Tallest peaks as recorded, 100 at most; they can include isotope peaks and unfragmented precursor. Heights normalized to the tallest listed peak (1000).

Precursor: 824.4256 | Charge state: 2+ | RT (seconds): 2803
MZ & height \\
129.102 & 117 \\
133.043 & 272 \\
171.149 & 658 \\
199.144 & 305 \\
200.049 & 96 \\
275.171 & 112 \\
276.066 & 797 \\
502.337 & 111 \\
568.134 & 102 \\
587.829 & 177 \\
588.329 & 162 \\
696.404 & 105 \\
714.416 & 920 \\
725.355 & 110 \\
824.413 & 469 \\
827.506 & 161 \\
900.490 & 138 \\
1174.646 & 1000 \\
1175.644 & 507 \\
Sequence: VVC[Carbamidomethyl]DPSYLPDKVQK [90%]
Chemical formula: C73H118N18O23S | Monoisotopic mass: 1646.8338 Da | Precursor neutral mass: 1646.837 Da
Peak labels:
ion	m/z
y2	275.171
y4	502.337
y6	714.416
y7	827.506
y10	1174.646
y10²⁺	587.829
y12²⁺	725.355
b2	199.144
y1-H2O	129.102
y6-H2O	696.404
a2	171.149
internal-C[Carbamidomethyl]D	276.066
imm. C(cam)	133.043
y10²⁺ isotope	588.329
y10 isotope	1175.644

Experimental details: Material from Solanum lycopersicum was analysed. Conditions of this sample: strain: Micro-Tom; material: stamens from 10 mm floral buds. enzyme=trypsin. The data come from Q Exactive.